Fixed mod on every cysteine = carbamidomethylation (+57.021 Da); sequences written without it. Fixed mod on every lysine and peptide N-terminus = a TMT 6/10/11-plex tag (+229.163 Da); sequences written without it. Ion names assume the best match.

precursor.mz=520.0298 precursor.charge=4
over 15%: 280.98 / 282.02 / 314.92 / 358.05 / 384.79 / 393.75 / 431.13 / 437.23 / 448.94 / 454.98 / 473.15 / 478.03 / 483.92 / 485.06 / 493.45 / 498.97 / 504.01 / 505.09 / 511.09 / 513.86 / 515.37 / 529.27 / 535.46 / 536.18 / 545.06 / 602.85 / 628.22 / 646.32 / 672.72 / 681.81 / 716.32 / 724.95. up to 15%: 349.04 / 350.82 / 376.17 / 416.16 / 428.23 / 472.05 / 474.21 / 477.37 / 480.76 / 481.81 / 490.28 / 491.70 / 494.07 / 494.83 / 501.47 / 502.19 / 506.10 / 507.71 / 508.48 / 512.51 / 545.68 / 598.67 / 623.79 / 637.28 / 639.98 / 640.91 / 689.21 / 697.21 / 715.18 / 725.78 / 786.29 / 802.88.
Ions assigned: 376.17 y1+ +K, 473.15 y2+ +P, 350.82 y4++ +AR, 480.76 y6++ +EM, 545.06 y7++ +E, 602.85 y8++ +D, 646.32 y9++ +S, 681.81 y10++ +A, 483.92 y11+++ +S, 529.27 b3+ +ALD, 628.22 b4+ +V, 715.18 b5+ +S, 786.29 b6+ +A, 437.23 b7++ +S, 494.83 b8++ +D, 623.79 b10++ +EE, 689.21 b11++ +M, 724.95 b12++ +A, 802.88 b13++ +R, 697.21 b5-H2O+, 428.23 b7-H2O++, 474.21 y2+ M+1
Candidates, best first:
1. ALDVSASDEEMARPK, 0.99
Mods: only the fixed ones | Molecular formula: C82[13C]8H151N21[15N]2O30S | Monoisotopic mass: 2076.0927 Da | Backbone bonds with an ion: 12 of 14 | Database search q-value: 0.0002

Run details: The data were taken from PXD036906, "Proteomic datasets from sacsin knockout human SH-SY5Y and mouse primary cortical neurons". The analysed material came from Mus musculus. The digest was prepared with trypsin. Peptides were fragmented with CID. Fragment tolerance: 0.5 m/z.